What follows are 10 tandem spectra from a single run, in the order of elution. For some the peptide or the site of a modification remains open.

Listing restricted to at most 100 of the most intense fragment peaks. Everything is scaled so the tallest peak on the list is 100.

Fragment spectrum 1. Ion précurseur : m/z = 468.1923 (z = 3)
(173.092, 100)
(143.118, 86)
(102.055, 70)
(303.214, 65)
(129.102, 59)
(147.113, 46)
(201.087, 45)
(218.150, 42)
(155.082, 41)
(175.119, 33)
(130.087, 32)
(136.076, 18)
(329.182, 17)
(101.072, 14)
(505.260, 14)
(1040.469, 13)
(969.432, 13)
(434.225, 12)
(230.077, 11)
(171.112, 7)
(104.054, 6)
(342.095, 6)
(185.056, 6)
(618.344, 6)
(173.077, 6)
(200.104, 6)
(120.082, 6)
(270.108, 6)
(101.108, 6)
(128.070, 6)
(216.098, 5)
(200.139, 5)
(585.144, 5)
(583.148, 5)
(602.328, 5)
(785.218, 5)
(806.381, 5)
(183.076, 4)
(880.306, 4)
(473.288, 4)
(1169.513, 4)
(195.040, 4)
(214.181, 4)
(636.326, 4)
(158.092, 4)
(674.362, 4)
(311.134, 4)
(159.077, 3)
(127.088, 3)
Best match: not identified

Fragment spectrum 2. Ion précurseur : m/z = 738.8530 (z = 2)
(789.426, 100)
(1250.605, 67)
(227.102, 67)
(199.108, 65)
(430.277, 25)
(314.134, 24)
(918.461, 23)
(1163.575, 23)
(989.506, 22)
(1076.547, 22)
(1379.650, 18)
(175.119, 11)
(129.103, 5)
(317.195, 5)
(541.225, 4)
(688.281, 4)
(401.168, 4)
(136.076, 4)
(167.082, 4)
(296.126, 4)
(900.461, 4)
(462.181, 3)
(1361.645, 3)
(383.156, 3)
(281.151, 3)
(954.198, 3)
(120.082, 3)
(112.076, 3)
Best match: no reliable match

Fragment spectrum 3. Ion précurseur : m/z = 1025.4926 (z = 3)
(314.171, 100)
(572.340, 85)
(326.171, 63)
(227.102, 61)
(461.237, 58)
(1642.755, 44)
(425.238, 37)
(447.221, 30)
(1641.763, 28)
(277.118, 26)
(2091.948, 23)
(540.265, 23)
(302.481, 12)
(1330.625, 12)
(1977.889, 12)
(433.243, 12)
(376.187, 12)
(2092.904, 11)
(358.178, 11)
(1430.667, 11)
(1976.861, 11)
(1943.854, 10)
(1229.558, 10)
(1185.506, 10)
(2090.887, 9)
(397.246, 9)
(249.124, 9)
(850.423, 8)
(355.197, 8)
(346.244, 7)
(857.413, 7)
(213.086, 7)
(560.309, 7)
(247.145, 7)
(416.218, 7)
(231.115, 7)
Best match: unknown
Seems to contain ions of: AIEFVPEVVNGYNPDVTTYDYDPEKAK [z=3] - b3 314.171, y3 346.244, b4 461.237, b5 560.309, y5 572.340, y14 1641.763

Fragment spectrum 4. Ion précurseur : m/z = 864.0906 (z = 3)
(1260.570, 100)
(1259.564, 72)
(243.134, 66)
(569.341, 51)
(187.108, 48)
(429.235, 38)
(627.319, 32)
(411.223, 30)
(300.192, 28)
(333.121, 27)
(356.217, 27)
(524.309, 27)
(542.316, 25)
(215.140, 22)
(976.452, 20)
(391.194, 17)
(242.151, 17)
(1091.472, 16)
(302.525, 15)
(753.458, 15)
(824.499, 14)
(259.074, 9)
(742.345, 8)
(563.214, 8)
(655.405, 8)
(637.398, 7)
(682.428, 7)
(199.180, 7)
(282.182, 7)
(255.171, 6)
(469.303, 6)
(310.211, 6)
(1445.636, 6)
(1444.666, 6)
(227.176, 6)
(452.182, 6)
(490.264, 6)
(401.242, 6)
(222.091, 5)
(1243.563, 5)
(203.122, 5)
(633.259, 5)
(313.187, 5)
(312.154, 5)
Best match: unassigned
Seems to contain ions of: SVIELILTEM(ox)GQPADAYDHVTDR [z=3] - b2 187.108, b3 300.192, y3 391.194, b4 429.235, y4 490.264, b5 542.316, y5 627.319, b6 655.405, y6 742.345, y8 976.452, y9 1091.472, y11 1259.564

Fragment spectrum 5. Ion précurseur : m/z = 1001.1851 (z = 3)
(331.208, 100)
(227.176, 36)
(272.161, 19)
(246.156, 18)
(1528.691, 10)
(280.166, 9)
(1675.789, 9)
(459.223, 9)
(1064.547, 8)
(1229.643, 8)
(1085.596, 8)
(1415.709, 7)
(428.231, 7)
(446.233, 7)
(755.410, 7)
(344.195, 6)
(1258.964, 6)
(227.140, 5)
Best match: unknown

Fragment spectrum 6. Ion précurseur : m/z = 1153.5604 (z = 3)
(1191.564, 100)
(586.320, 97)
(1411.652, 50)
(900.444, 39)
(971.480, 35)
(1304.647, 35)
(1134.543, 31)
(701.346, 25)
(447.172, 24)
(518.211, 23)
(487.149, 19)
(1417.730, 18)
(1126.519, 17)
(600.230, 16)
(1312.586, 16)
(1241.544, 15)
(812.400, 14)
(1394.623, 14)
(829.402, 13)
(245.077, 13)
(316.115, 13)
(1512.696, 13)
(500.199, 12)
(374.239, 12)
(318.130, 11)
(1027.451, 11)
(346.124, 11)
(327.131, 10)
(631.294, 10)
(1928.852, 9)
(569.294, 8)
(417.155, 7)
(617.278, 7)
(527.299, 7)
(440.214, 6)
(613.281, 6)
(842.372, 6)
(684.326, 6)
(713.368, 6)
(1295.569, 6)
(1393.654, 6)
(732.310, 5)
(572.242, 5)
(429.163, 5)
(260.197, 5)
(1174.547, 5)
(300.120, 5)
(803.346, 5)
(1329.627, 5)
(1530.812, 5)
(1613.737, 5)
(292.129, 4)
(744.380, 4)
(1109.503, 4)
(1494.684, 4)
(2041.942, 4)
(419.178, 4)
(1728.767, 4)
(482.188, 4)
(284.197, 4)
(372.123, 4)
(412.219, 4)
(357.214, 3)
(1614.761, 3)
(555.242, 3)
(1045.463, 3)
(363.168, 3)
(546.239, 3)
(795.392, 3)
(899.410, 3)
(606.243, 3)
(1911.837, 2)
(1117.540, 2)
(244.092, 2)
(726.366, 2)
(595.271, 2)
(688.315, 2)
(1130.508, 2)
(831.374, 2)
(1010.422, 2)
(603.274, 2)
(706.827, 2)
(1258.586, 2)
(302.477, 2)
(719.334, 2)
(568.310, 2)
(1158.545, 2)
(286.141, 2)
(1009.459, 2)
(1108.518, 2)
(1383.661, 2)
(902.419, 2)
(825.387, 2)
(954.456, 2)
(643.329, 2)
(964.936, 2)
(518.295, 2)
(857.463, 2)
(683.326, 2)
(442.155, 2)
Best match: no confident match

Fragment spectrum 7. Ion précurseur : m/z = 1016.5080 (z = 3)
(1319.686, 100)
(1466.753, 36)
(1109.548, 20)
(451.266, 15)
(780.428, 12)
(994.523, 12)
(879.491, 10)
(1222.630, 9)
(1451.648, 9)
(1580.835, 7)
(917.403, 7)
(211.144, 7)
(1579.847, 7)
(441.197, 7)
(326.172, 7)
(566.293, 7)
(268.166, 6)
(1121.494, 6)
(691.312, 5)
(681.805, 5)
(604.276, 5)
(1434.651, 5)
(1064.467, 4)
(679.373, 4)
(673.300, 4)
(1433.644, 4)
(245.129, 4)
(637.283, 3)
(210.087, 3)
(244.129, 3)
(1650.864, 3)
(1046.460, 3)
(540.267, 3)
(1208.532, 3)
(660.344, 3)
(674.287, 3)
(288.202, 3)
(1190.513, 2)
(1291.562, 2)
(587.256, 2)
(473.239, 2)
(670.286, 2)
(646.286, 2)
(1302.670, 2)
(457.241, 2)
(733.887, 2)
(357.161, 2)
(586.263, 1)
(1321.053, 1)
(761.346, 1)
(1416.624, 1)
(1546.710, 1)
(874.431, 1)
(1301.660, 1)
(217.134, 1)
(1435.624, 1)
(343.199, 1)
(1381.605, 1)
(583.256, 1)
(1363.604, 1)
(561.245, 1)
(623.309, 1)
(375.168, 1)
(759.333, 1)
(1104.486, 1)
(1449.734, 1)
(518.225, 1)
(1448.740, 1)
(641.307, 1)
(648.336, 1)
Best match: no peptide assigned

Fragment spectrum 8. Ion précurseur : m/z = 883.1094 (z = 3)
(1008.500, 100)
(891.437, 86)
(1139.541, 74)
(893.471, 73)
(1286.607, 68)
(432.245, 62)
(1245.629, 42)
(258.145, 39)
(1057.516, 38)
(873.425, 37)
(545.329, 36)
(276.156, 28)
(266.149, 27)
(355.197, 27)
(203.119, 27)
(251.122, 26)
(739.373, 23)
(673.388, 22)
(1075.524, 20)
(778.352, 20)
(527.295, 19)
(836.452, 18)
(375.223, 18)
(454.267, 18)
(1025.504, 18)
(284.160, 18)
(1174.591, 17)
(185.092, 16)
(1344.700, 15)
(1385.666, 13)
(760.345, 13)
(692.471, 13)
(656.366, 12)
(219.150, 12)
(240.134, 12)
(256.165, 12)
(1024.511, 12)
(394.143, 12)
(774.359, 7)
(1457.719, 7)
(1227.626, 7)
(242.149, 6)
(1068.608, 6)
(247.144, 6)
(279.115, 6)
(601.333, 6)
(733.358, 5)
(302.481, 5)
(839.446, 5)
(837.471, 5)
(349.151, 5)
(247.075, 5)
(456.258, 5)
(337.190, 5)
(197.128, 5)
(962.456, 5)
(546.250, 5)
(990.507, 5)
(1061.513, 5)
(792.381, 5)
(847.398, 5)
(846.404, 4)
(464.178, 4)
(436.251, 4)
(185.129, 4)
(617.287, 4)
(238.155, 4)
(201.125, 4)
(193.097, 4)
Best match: unidentified
Seems to contain ions of: VPVVLAIPYDVAALEAGEVPDAPSPR [z=3] - b2 197.128, y4 456.258, y5 527.295, b7 692.471, y7 739.373, y10 1024.511

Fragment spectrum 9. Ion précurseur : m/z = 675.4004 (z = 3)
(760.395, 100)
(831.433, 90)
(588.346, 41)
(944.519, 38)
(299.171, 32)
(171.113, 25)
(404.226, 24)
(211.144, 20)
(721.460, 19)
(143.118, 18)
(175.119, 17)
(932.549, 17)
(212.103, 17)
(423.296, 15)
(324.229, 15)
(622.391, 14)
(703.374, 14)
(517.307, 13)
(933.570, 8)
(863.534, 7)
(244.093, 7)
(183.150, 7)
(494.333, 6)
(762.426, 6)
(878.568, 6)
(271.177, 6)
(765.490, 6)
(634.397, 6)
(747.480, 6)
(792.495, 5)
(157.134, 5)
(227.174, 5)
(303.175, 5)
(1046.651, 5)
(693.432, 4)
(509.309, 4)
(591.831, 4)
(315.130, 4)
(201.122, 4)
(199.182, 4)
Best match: unidentified

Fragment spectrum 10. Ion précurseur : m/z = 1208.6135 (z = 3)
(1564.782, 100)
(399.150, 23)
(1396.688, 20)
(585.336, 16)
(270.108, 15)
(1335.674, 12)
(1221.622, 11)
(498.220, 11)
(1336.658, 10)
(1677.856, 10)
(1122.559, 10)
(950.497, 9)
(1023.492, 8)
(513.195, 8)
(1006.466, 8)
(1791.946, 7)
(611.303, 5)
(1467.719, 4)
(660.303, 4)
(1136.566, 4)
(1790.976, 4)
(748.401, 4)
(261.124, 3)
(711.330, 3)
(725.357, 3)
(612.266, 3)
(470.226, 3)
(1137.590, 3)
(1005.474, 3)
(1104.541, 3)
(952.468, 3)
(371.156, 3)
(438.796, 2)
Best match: no peptide assigned
Seems to contain ions of: QSVYQAFQAVVNPGDEVLLPAPYWTTYPEAIR [z=3] - y5 585.336, y6 748.401, y8 950.497, b9 1023.492, b10 1122.559, y9 1136.566, b11 1221.622, b12 1335.674, y11 1396.688, y12 1467.719, y13 1564.782, y14 1677.856

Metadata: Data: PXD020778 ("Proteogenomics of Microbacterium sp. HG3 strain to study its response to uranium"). The sample was sourced from Microbacterium sp. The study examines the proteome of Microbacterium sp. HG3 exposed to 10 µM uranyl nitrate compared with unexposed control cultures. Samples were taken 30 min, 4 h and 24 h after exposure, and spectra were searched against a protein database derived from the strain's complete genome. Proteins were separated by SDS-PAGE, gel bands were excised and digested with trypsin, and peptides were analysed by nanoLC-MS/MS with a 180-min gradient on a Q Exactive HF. Recorded for this sample: strain: HG3. Digestion protease: trypsin. Acquired on Q Exactive HF.